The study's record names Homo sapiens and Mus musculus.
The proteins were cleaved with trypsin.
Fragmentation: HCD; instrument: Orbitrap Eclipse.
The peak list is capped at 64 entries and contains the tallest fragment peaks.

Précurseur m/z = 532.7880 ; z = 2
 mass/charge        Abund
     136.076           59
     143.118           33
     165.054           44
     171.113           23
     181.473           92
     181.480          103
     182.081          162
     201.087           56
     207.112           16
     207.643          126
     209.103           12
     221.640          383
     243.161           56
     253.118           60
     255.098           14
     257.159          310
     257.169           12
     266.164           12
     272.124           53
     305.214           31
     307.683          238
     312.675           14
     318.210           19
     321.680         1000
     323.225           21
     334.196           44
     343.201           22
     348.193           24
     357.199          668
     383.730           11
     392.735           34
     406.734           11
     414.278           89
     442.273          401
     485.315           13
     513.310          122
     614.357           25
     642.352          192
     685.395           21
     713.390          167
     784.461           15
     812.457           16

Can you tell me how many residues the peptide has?
It has 7 residues.

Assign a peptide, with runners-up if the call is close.
#1 (+304.21)-HAEAVAY | very strong

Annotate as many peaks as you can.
[(136.076, "imm. Y"), (143.118, "int(AV-CO)"), (171.113, "int(AV)"), (182.081, "y(1)"), (201.087, "int(AE)"), (253.118, "y(2)"), (272.124, "int(AEA)"), (305.214, "whole tag"), (348.193, "b(4)-H2O²⁺"), (357.199, "b(4)²⁺"), (406.734, "b(5)²⁺"), (414.278, "a(1)"), (442.273, "b(1)"), (485.315, "a(2)"), (513.310, "b(2)"), (614.357, "a(3)"), (642.352, "b(3)"), (685.395, "a(4)"), (713.390, "b(4)"), (784.461, "a(5)"), (812.457, "b(5)")]

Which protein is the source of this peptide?
Small glutamine-rich tetratricopeptide repeat-containing protein alpha (Sgta, Q8BJU0, Mus musculus), residues 176 to 182.